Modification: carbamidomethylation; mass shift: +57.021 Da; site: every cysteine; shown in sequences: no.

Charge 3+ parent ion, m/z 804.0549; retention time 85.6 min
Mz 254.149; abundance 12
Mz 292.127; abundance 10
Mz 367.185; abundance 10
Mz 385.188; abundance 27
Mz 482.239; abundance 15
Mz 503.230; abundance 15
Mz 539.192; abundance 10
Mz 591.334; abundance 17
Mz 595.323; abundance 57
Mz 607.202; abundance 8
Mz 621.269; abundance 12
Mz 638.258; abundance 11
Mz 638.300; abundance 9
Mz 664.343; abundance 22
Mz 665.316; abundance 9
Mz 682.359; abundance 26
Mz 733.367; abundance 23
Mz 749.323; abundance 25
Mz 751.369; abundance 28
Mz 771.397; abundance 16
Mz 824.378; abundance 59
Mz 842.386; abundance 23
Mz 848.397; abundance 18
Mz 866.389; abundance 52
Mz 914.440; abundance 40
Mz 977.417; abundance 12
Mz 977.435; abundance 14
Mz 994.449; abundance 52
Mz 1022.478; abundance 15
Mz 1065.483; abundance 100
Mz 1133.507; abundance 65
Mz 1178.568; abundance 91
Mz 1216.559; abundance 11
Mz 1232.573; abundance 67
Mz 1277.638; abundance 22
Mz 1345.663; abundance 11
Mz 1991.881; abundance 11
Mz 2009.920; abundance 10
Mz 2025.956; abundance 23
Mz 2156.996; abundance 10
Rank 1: YPKMSRPQDELAEEGEEVFR, probability 0.90
Precursor error: +6.5 ppm; Matched intensity: 38%; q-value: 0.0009
Fragment matches:
Mz 254.149; abundance 12; assignment ?
Mz 292.127; abundance 10; assignment ?
Mz 367.185; abundance 10; assignment ?
Mz 385.188; abundance 27; assignment ?
Mz 482.239; abundance 15; assignment ?
Mz 503.230; abundance 15; assignment b4-17
Mz 539.192; abundance 10; assignment ?
Mz 591.334; abundance 17; assignment ?
Mz 595.323; abundance 57; assignment ?
Mz 607.202; abundance 8; assignment ?
Mz 621.269; abundance 12; assignment ?
Mz 638.258; abundance 11; assignment ?
Mz 638.300; abundance 9; assignment ?
Mz 664.343; abundance 22; assignment ?
Mz 665.316; abundance 9; assignment ?
Mz 682.359; abundance 26; assignment ?
Mz 733.367; abundance 23; assignment ?
Mz 749.323; abundance 25; assignment ?
Mz 751.369; abundance 28; assignment ?
Mz 771.397; abundance 16; assignment ?
Mz 824.378; abundance 59; assignment y14^2
Mz 842.386; abundance 23; assignment ?
Mz 848.397; abundance 18; assignment ?
Mz 866.389; abundance 52; assignment ?
Mz 914.440; abundance 40; assignment ?
Mz 977.417; abundance 12; assignment y8-17
Mz 977.435; abundance 14; assignment ?
Mz 994.449; abundance 52; assignment y8
Mz 1022.478; abundance 15; assignment ?
Mz 1065.483; abundance 100; assignment y9
Mz 1133.507; abundance 65; assignment ?
Mz 1178.568; abundance 91; assignment y10
Mz 1216.559; abundance 11; assignment ?
Mz 1232.573; abundance 67; assignment b10
Mz 1277.638; abundance 22; assignment ?
Mz 1345.663; abundance 11; assignment b11
Mz 1991.881; abundance 11; assignment ?
Mz 2009.920; abundance 10; assignment ?
Mz 2025.956; abundance 23; assignment ?
Mz 2156.996; abundance 10; assignment ?

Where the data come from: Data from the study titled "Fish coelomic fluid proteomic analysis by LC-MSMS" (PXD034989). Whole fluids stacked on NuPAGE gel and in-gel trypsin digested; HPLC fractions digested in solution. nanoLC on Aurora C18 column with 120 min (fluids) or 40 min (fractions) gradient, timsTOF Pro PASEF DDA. The digesting enzyme was trypsin. MS used: timsTOF Pro.